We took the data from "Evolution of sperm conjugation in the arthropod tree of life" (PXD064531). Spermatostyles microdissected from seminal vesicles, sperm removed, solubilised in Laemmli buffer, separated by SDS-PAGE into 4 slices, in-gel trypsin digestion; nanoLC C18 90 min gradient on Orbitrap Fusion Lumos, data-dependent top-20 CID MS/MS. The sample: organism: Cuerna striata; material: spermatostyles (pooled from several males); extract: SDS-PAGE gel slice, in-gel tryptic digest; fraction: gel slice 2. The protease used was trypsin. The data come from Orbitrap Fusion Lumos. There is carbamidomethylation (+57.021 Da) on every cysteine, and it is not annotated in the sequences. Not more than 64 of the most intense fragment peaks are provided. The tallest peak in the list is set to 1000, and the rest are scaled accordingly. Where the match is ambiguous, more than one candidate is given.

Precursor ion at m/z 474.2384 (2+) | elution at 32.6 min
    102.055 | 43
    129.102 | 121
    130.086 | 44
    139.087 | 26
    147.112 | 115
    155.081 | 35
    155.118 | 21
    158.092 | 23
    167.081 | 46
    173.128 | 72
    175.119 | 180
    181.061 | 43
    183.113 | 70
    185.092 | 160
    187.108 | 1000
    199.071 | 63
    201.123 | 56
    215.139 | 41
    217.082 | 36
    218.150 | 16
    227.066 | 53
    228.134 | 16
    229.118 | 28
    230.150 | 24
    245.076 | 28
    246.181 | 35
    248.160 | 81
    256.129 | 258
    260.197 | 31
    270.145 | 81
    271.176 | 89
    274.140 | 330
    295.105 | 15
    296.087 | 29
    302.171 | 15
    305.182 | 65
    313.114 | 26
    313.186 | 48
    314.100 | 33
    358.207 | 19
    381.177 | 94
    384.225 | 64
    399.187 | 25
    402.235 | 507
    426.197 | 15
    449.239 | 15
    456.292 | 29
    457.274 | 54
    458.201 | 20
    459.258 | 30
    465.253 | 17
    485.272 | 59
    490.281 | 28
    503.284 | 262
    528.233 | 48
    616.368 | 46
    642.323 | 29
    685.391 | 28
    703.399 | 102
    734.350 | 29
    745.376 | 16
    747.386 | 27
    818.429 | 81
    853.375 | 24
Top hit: EDSLTPGTK
Certainty: 0.99
Close rivals: n/a
Modifications: none
Calculated monoisotopic mass: 946.4607 Da
Intensity explained: 41%
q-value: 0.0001
Protein: PLAT domain-containing protein (g.19233, A0A1B6GEY0)
Stretches of unproven order: none
Peak assignments: 102.055: a1+ | 129.102: y1-H2O+ | 130.086: y1-NH3+ | 147.112: y1+ | 217.082: a2+ | 227.066: b2-H2O+ | 230.150: y2-H2O+ | 245.076: b2+ | 248.160: y2+ | 256.129: int(TPG) | 302.171: int(SLT) | 305.182: y3+ | 314.100: b3-H2O+ | 384.225: y4-H2O+ | 402.235: y4+ | 485.272: y5-H2O+ | 503.284: y5+ | 528.233: b5-H2O+ | 616.368: y6+ | 685.391: y7-H2O+ | 703.399: y7+ | 818.429: y8+